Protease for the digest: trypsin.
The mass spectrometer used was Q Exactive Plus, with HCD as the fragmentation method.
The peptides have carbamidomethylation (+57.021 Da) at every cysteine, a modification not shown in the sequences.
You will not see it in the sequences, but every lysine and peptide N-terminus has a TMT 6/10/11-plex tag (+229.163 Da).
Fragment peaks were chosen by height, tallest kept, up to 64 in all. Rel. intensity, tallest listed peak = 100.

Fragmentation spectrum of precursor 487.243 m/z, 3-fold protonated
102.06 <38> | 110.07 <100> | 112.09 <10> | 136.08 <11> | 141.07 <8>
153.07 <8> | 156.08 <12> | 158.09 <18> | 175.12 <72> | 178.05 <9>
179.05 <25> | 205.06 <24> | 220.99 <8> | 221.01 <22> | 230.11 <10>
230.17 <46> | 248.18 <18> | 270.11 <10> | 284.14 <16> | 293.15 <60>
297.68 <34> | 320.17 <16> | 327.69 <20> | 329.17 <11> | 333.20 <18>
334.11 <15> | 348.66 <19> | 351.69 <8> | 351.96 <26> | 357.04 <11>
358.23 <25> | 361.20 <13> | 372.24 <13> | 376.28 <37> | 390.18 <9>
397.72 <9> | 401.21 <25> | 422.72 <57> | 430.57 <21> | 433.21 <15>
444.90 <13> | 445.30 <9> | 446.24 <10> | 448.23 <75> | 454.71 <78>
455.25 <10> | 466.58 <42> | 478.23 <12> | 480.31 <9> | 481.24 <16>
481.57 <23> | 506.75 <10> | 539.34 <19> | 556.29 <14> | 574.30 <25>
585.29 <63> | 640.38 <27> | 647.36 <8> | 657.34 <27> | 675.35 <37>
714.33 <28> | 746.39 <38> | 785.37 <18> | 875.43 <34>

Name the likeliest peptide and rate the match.
QESTAEHSWR
Certainty: confident

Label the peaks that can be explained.
102.06 immonium E; 110.07 immonium H; 112.09 immonium R-NH3; 158.09 y1-NH3; 175.12 y1; 230.17 intact tag; 284.14 y4-H2O²⁺; 293.15 y4²⁺; 348.66 y5-H2O²⁺; 358.23 b1; 361.20 y2; 448.23 y3; 481.24 precursor-H2O³⁺; 481.57 precursor-H2O³⁺ 13C; 506.75 b7²⁺; 556.29 b3-H2O; 574.30 b3; 585.29 y4; 647.36 a4; 657.34 b4-H2O; 675.35 b4; 714.33 y5; 746.39 b5; 785.37 y6; 875.43 b6

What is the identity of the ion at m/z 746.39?
m/z 746.39 is b5: the first 5 residues (QESTA), charge 1+.

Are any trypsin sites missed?
Missed cleavages: none.